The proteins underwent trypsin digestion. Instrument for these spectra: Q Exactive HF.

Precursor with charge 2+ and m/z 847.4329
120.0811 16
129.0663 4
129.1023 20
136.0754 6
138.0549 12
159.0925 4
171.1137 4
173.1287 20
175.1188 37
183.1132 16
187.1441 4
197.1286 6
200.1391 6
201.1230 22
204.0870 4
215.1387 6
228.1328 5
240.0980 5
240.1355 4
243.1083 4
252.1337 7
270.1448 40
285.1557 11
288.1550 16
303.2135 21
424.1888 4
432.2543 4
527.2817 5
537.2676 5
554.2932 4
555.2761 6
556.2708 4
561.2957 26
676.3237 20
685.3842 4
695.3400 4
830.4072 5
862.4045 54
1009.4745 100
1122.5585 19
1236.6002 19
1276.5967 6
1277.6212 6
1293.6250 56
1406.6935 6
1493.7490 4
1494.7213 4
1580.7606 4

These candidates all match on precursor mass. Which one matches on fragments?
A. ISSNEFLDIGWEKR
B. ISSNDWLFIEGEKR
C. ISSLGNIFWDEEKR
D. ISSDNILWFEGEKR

Answer C: ISSLGNIFWDEEKR. For the b and y ions, the match counts are 8 for A, 8 for B, 16 for C and 8 for D.

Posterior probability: 0.99
Annotation: {"1009.4745": "y7", "1293.6250": "y10", "862.4045": "y6", "270.1448": "b3-H2O", "175.1188": "y1", "561.2957": "y4", "201.1230": "b2", "303.2135": "y2", "676.3237": "y5", "173.1287": "a2", "1122.5585": "y8", "1236.6002": "y9", "120.0811": "immonium F", "183.1132": "b2-H2O", "288.1550": "b3", "285.1557": "int. LGN", "1276.5967": "y10-NH3", "1406.6935": "y11", "200.1391": "int. NI-CO", "555.2761": "b6-NH3", "228.1328": "int. NI", "432.2543": "y3", "1493.7490": "y12", "1580.7606": "y13", "554.2932": "b6-H2O", "685.3842": "b7", "171.1137": "int. LG", "695.3400": "y11-NH3++", "159.0925": "immonium W"}